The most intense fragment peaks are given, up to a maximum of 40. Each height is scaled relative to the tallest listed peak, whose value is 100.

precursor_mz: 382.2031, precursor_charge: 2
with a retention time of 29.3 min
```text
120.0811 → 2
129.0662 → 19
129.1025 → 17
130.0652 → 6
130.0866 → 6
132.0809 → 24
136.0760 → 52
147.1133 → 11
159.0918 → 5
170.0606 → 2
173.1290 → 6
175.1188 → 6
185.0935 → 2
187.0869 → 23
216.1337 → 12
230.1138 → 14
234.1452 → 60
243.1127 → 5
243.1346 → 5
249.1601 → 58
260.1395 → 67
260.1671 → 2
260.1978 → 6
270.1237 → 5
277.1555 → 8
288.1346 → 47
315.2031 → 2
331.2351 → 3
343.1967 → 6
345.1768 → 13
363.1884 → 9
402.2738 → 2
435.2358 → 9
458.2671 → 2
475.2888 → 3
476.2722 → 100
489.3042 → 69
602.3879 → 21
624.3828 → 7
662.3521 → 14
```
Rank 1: TWLQ[Deamidated]SK
Match probability: 99%
Close rivals: none
PTMs: deamidation on Q4
Theoretical neutral mass: 762.3912 Da
Backbone bonds with an ion: 5 of 5
Source protein: Epidermal growth factor receptor kinase substrate 8 (EPS8, Q12929)
Species: Homo sapiens
Residues whose order the peaks leave open: none
Matched peaks: y1 at 147.1133, y2 at 234.1452, y3 at 363.1884, y4 at 476.2722, y5 at 662.3521, b2 at 288.1346, y1-H2O at 129.1025, y1-NH3 at 130.0866, y2-H2O at 216.1337, y3-H2O at 345.1768, b2-H2O at 270.1237, a2 at 260.1395, int. LQ[Deamidated] at 243.1346, W immonium at 159.0918

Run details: The sample was prepared from Homo sapiens. Digestion: trypsin. Frag. method: HCD.